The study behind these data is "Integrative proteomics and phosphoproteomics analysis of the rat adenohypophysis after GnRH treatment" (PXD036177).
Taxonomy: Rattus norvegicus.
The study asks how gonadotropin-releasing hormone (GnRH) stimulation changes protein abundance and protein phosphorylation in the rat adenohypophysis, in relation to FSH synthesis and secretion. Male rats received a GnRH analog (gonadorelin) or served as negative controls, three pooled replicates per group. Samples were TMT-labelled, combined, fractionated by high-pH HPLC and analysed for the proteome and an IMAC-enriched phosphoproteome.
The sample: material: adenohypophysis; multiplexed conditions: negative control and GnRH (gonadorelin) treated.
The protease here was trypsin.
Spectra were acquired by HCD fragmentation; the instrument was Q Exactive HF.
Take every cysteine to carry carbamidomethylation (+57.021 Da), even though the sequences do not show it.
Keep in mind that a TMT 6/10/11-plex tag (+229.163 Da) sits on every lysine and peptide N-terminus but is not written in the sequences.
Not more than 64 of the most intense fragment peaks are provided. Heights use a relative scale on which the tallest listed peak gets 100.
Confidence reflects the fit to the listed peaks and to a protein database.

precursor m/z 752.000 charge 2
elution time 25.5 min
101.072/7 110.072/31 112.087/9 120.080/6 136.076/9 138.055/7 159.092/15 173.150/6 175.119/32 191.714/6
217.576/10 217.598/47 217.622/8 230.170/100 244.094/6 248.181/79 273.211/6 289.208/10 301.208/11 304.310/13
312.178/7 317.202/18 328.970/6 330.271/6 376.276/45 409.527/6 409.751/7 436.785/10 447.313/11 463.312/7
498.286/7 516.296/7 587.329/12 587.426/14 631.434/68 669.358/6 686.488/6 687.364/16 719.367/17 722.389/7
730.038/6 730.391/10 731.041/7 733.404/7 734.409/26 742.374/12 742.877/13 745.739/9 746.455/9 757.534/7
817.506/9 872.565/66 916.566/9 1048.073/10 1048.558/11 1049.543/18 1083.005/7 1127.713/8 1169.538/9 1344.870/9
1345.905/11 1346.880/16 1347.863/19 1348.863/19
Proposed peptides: {"KVADALAK": 0.99}
Mods: only the fixed ones
Formula: C60[13C]12H126N13[15N]3O17
Explained intensity: 35%
Neutral mass: 1501.985 Da
Residues the ladder does not order: A5-L6
Annotated peaks: 230.170 (intact tag), 376.276 (y1), 436.785 (b4++), 447.313 (y2), 587.426 (b1), 631.434 (y4), 686.488 (b2), 746.455 (y5), 757.534 (b3), 817.506 (y6), 872.565 (b4), 916.566 (y7), 1127.713 (b7)